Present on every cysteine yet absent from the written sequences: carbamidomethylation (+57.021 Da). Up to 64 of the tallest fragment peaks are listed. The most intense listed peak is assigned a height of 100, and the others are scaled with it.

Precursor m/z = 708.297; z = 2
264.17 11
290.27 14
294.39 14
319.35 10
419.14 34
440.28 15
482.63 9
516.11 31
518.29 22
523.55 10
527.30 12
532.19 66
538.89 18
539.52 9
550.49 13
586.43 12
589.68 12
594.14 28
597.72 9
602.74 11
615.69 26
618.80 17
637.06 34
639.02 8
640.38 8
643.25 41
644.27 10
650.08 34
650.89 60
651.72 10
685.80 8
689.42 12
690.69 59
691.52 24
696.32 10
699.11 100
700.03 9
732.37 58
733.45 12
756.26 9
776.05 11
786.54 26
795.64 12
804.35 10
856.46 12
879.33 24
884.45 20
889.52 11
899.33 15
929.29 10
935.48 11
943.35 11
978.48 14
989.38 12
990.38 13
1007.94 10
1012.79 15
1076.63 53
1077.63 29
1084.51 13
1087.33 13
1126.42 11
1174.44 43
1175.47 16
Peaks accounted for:
290.27 y2
419.14 y3
532.19 y4
732.37 y6
879.33 y7
440.28 y7++
1174.44 y9
884.45 b7
1126.42 b9
989.38 y8-H2O
990.38 y8-NH3
538.89 y9-H3PO4++
899.33 b8-H3PO4
699.11 precursor-H2O++
733.45 y6 iso1
1175.47 y9 iso1
Proposed sequence: LQS(+79.97)QM(+15.99)AELEDR (confident, 99%)
PTMs: phosphorylation on S3 and oxidation on M5; Elemental formula: C53H91N16O25PS; Calculated monoisotopic mass: 1414.5800 Da; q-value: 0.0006; Measured neutral mass: 1414.579 Da; Order not fixed by the main ion series: L1-Q2, S3-Q4, A6-E7, D10-R11

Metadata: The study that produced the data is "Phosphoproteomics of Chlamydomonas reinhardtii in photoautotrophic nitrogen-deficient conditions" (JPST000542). Sample conditions: organism: Chlamydomonas reinhardtii; material: cells; genotype: wild type; medium: photoautotrophic, nitrogen-deficient, air with 5% CO2. For digestion, trypsin was used. The measurements were made on LTQ Orbitrap. MS2 resolution: low (0.5 m/z tolerance).